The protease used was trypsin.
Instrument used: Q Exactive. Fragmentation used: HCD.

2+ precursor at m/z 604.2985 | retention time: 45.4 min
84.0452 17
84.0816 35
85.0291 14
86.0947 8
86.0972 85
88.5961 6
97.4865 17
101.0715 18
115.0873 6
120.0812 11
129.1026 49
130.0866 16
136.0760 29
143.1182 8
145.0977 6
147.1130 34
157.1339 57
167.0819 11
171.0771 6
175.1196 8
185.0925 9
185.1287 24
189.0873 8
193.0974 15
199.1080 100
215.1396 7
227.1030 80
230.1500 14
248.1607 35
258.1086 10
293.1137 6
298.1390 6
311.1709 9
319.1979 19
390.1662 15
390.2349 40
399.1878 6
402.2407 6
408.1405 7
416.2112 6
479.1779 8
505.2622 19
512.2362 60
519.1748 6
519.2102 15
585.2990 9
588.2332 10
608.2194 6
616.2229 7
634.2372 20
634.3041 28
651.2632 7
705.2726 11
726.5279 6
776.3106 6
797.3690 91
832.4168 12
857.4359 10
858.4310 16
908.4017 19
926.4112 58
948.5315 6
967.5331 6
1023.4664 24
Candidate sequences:
1. LAPEYEDAATK (high)
Chemical formula: C53H82N12O20; Theoretical neutral mass: 1206.5768 Da; Precursor error: +4.6 ppm; Backbone bonds with an ion: 9 of 10; Measured neutral mass: 1206.582 Da; Order not fixed by the main ion series: L1-A2
Peak identities: {"84.0452": "imm. E-H2O", "84.0816": "imm. K-NH3", "86.0972": "imm. L/I", "129.1026": "y1-H2O", "130.0866": "y1-NH3", "136.0760": "imm. Y", "147.1130": "y1", "157.1339": "a2", "185.1287": "b2", "199.1080": "internal PE-CO", "227.1030": "internal PE", "230.1500": "y2-H2O", "248.1607": "y2", "258.1086": "internal DAA", "293.1137": "internal EY", "298.1390": "internal APE", "319.1979": "y3", "390.1662": "internal PEY", "390.2349": "y4", "399.1878": "y7++", "408.1405": "internal YED", "479.1779": "internal YEDA", "505.2622": "y5", "512.2362": "y9++", "519.2102": "internal PEYE", "634.2372": "internal PEYED", "634.3041": "y6", "705.2726": "internal PEYEDA", "797.3690": "y7", "908.4017": "y8-H2O", "926.4112": "y8", "1023.4664": "y9"}